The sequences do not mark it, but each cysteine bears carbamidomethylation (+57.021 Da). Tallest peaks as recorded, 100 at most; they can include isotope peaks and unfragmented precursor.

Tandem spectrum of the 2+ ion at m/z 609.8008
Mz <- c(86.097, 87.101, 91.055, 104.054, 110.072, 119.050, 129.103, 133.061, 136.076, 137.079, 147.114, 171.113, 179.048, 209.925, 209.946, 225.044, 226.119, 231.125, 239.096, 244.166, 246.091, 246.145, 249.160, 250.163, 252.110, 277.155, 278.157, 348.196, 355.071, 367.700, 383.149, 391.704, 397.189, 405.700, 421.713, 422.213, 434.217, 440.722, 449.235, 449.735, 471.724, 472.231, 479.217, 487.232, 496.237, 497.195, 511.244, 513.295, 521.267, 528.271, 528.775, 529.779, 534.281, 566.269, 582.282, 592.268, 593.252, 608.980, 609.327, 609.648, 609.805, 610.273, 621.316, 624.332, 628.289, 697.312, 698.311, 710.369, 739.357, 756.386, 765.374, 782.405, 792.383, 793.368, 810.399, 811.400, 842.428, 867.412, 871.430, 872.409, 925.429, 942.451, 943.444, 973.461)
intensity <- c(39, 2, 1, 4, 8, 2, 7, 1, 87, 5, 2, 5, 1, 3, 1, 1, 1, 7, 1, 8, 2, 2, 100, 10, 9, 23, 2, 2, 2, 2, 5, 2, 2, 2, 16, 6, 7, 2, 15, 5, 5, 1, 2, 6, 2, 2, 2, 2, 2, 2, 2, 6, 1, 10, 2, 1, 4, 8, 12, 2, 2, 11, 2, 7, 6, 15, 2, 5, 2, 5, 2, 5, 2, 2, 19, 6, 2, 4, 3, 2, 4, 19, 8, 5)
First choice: YIADKHNMLGG
Confidence: almost certain
Other contenders: -
Chemical formula: C53H83N15O16S
Calculated mass: 1217.5863 Da
Matched intensity: 64%
Cleavages seen: 8 of 10
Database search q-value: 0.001
Cleavage: one end was not made by the enzyme
Stretches of unproven order: H6-N7
Peak annotations: [(86.097, "L/I immonium"), (87.101, "L/I immonium M+1"), (104.054, "M immonium"), (110.072, "H immonium"), (133.061, "y2"), (136.076, "Y immonium"), (137.079, "Y immonium M+1"), (171.113, "LG internal"), (246.091, "NM internal"), (246.145, "y3"), (249.160, "a2"), (250.163, "a2 M+1"), (252.110, "HN internal"), (277.155, "b2"), (278.157, "b2 M+1"), (348.196, "b3"), (383.149, "HNM internal"), (421.713, "b7(2+)"), (422.213, "b7(2+) M+1"), (471.724, "y9(2+)"), (487.232, "b8(2+)"), (496.237, "HNML internal"), (511.244, "KHNM internal"), (528.271, "y10(2+)"), (528.775, "y10(2+) M+1"), (609.805, "precursor(2+)"), (628.289, "y6"), (710.369, "b6-H2O"), (739.357, "y7-NH3"), (756.386, "y7"), (925.429, "y9-NH3"), (942.451, "y9"), (973.461, "b8")]

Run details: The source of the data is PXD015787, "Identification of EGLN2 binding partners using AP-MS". Sample origin: Homo sapiens. Conditions of this sample: material: cell lysate GST pull-down; extract: GST affinity purification, tryptic peptides. The peptides result from digestion with trypsin. Setup: Q Exactive, HCD.